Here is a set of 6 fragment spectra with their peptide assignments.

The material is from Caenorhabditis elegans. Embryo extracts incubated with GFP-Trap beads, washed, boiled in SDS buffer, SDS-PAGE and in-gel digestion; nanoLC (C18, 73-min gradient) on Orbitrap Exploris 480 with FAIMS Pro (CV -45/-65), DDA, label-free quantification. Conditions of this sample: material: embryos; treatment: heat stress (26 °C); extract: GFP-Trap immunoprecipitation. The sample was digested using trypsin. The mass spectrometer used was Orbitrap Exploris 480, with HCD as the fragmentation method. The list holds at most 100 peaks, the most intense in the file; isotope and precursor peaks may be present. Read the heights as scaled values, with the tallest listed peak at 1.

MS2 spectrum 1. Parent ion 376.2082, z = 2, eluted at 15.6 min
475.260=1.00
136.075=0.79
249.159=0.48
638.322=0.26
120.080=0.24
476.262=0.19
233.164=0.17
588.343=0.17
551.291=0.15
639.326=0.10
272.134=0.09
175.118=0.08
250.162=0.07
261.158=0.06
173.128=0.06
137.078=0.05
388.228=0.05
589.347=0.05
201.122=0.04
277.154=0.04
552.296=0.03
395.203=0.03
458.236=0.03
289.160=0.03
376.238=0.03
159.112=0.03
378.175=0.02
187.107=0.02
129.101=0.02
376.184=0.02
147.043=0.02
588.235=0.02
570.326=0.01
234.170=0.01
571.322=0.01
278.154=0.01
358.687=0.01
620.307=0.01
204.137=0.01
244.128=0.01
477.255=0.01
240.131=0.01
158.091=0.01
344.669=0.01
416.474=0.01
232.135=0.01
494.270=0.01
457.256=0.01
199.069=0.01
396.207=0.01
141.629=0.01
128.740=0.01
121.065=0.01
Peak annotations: 136.075 [imm Y] | 137.078 [imm Y iso1] | 158.091 [y1-NH3] | 173.128 [a2] | 175.118 [y1] | 201.122 [b2] | 240.131 [b3-H2O] | 244.128 [internal SGV] | 378.175 [y3-NH3] | 395.203 [y3] | 396.207 [y3 iso1] | 476.262 [y4-H2O] | 494.270 [y4] | 551.291 [y5] | 552.296 [y5 iso1] | 620.307 [y6-H2O] | 638.322 [y6] | 639.326 [y6 iso1]
Possible sequences: {"ISGVYGR": 0.95}
Modifications: none
Explained intensity: 40%
Bond coverage: 5 of 6
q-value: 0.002

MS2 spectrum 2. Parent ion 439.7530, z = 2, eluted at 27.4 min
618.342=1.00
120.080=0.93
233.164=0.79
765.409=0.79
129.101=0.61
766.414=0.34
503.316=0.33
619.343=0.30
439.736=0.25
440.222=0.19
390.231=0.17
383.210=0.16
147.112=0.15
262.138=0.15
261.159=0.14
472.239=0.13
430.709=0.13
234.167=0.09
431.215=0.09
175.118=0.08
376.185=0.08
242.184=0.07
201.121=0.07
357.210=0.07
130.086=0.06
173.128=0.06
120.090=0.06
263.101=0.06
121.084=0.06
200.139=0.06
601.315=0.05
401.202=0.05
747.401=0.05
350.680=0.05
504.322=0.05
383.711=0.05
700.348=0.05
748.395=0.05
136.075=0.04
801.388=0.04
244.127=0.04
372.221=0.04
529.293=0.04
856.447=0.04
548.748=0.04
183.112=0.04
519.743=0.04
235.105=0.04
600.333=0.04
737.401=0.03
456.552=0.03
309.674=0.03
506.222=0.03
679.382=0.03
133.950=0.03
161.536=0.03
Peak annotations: 120.080 [imm F] | 121.084 [imm F iso1] | 129.101 [y1-H2O] | 130.086 [y1-NH3] | 147.112 [y1] | 233.164 [a2] | 234.167 [a2 iso1] | 235.105 [internal FD-CO] | 242.184 [internal LK] | 244.127 [y2-H2O] | 261.159 [b2] | 262.138 [y2] | 263.101 [internal FD] | 309.674 [y5(2+)] | 357.210 [internal DLK] | 372.221 [y3-H2O] | 376.185 [b3] | 383.210 [y6(2+)] | 383.711 [y6(2+) iso1] | 390.231 [y3] | 472.239 [internal DLKD] | 503.316 [y4] | 504.322 [y4 iso1] | 600.333 [b5-NH3] | 601.315 [y5-NH3] | 618.342 [y5] | 619.343 [y5 iso1] | 747.401 [y6-H2O] | 765.409 [y6] | 766.414 [y6 iso1]
Possible sequences: {"LFDLKDK": 0.99}
Modifications: none
Explained intensity: 81%
Bond coverage: 6 of 6
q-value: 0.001

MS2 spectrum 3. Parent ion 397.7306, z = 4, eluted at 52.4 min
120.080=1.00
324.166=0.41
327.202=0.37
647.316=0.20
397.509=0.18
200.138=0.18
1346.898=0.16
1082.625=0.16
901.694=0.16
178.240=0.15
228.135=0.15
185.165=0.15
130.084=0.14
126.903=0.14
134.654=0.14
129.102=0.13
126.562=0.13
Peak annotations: 120.080 [imm F] | 129.102 [y1-H2O] | 130.084 [y1-NH3] | 200.138 [a2] | 228.135 [b2] | 324.166 [y5(2+)] | 327.202 [b3] | 647.316 [y5]
Possible sequences: {"NLVLFQLLPHEHK": 0.90}
Modifications: none
Explained intensity: 65%
Bond coverage: 3 of 12
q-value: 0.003

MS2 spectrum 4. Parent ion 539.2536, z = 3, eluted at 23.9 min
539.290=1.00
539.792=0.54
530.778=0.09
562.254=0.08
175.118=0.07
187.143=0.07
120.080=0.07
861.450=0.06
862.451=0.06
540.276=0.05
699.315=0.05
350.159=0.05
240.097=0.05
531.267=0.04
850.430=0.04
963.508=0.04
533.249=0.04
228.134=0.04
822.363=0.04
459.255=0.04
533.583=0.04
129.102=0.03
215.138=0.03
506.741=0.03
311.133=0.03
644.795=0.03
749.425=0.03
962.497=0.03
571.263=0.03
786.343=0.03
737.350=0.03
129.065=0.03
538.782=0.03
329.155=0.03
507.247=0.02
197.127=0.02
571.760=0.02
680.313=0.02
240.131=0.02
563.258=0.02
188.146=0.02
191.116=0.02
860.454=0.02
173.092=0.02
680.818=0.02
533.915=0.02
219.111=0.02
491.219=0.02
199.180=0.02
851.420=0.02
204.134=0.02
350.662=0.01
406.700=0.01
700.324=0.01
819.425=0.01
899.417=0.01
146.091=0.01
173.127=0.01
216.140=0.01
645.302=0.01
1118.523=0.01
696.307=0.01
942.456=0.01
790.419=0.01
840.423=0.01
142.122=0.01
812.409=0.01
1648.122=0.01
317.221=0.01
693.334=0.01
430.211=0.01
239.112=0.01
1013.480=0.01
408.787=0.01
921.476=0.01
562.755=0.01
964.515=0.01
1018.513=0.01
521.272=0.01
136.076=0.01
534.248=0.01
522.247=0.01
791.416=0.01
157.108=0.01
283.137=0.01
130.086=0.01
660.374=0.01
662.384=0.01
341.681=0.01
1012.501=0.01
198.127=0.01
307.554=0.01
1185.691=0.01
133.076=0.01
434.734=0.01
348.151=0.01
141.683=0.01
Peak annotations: 120.080 [imm F] | 157.108 [y1-H2O] | 175.118 [y1] | 239.112 [b2-H2O] | 240.097 [b2-NH3] | 311.133 [b3-NH3] | 348.151 [internal AFE] | 350.159 [y6(2+)] | 350.662 [y6(2+) iso1] | 406.700 [y7(2+)] | 491.219 [y4] | 506.741 [y9(2+)] | 507.247 [y9(2+) iso1] | 533.249 [p-H2O(3+)] | 533.583 [p-H2O(3+) iso1] | 533.915 [p-H2O(3+) iso2] | 534.248 [p-H2O(3+) iso3] | 562.254 [y5] | 563.258 [y5 iso1] | 571.263 [y10(2+)] | 571.760 [y10(2+) iso1] | 644.795 [y11(2+)] | 645.302 [y11(2+) iso1] | 680.313 [y12(2+)] | 680.818 [y12(2+) iso1] | 699.315 [y6] | 700.324 [y6 iso1] | 786.343 [b7-H2O] | 899.417 [b8-H2O]
Possible sequences: {"QQAFEAELHANSDR": 0.99}
Modifications: none
Explained intensity: 22%
Bond coverage: 9 of 13
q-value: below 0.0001

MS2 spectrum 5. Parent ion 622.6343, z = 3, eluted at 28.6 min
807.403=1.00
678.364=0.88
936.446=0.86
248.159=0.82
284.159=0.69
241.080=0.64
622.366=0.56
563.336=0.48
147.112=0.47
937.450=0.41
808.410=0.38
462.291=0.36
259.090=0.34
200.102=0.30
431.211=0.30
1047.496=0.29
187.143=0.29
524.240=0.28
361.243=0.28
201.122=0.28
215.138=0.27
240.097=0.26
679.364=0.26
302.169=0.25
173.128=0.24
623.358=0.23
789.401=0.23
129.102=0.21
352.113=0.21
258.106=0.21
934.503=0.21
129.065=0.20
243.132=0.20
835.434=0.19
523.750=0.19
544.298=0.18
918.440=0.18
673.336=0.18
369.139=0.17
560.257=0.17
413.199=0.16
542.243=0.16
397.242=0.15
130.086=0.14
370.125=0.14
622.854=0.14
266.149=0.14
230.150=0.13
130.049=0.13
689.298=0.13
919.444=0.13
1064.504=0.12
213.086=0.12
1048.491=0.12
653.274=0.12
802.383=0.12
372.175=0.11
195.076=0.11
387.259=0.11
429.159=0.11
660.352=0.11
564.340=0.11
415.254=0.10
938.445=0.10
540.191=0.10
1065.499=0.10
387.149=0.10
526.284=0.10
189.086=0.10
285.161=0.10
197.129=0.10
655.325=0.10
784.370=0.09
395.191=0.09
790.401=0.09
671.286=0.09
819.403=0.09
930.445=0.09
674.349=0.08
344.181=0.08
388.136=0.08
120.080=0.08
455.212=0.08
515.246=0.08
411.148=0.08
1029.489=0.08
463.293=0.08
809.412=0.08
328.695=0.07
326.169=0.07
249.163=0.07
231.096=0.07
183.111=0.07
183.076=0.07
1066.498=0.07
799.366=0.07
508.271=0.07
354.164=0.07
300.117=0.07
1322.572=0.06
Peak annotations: 129.102 [y1-H2O] | 130.086 [y1-NH3] | 147.112 [y1] | 173.128 [a2] | 183.111 [b2-H2O] | 187.143 [internal TL-CO] | 189.086 [internal ST] | 197.129 [internal TL-H2O] | 201.122 [b2] | 215.138 [internal TL] | 230.150 [y2-H2O] | 231.096 [internal EE-CO] | 240.097 [internal EQ-H2O] | 241.080 [internal EE-H2O] | 243.132 [internal LE] | 248.159 [y2] | 249.163 [y2 iso1] | 258.106 [internal EQ] | 259.090 [internal EE] | 284.159 [b3-H2O] | 285.161 [b3-H2O iso1] | 302.169 [b3] | 326.169 [internal TLE-H2O] | 344.181 [internal TLE] | 354.164 [internal LEE-H2O] | 361.243 [y3] | 369.139 [internal EEQ-H2O] | 370.125 [internal EEE-H2O] | 372.175 [internal LEE] | 387.149 [internal EEQ] | 387.259 [a4] | 388.136 [internal EEE] | 397.242 [b4-H2O] | 415.254 [b4] | 431.211 [internal STLE] | 462.291 [y4] | 463.293 [y4 iso1] | 523.750 [y9-H2O(2+)] | 524.240 [y9-NH3(2+)] | 526.284 [b5-H2O] | 544.298 [b5] | 563.336 [y5] | 564.340 [y5 iso1] | 655.325 [b6-H2O] | 660.352 [y6-H2O] | 673.336 [b6] | 678.364 [y6] | 679.364 [y6 iso1] | 784.370 [b7-H2O] | 789.401 [y7-H2O] | 790.401 [y7-H2O iso1] | 802.383 [b7] | 807.403 [y7] | 808.410 [y7 iso1] | 809.412 [y7 iso2] | 918.440 [y8-H2O] | 919.444 [y8-H2O iso1] | 930.445 [b8] | 936.446 [y8] | 937.450 [y8 iso1] | 938.445 [y8 iso2] | 1064.504 [y9] | 1065.499 [y9 iso1] | 1066.498 [y9 iso2]
Possible sequences: {"ISTLEEEQEEDTTITK": 0.99}
Modifications: none
Explained intensity: 75%
Bond coverage: 14 of 15
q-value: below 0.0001

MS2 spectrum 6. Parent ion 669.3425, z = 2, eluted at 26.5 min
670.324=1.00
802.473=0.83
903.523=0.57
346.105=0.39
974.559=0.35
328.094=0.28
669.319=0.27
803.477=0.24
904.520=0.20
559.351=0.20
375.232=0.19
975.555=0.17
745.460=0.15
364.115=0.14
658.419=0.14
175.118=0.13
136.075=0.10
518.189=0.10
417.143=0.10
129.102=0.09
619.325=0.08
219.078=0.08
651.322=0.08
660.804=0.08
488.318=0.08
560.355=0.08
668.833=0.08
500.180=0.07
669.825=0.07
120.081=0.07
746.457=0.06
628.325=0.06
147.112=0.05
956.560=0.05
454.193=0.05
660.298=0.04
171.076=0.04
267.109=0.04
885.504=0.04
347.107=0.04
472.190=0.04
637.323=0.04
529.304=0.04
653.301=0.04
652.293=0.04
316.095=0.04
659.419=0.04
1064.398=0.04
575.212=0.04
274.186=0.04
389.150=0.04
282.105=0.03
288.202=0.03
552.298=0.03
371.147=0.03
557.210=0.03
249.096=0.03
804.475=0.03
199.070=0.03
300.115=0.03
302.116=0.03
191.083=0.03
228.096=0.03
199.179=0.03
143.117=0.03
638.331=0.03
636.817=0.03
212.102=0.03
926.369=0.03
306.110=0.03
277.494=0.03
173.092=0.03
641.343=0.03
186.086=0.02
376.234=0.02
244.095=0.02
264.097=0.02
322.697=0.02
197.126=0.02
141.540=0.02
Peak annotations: 173.092 [internal AT] | 175.118 [y1] | 191.083 [internal M[Oxidation]A-CO] | 199.070 [b2-H2O] | 219.078 [internal M[Oxidation]A] | 274.186 [y2] | 300.115 [b3-CH4SO] | 306.110 [internal SM[Oxidation]A] | 346.105 [b3-H2O] | 347.107 [b3-H2O iso1] | 364.115 [b3] | 375.232 [y3] | 376.234 [y3 iso1] | 417.143 [b4-H2O] | 488.318 [y4] | 518.189 [b5-H2O] | 552.298 [y11-H2O(2+)] | 559.351 [y5] | 560.355 [y5 iso1] | 575.212 [b6-H2O] | 658.419 [y6] | 659.419 [y6 iso1] | 745.460 [y7] | 746.457 [y7 iso1] | 802.473 [y8] | 803.477 [y8 iso1] | 804.475 [y8 iso2] | 885.504 [y9-H2O] | 903.523 [y9] | 904.520 [y9 iso1] | 974.559 [y10] | 975.555 [y10 iso1]
Possible sequences: {"ESM[Oxidation]ATGSVAITVR": 0.99}
Modifications: oxidation on M3
Explained intensity: 57%
Bond coverage: 10 of 12
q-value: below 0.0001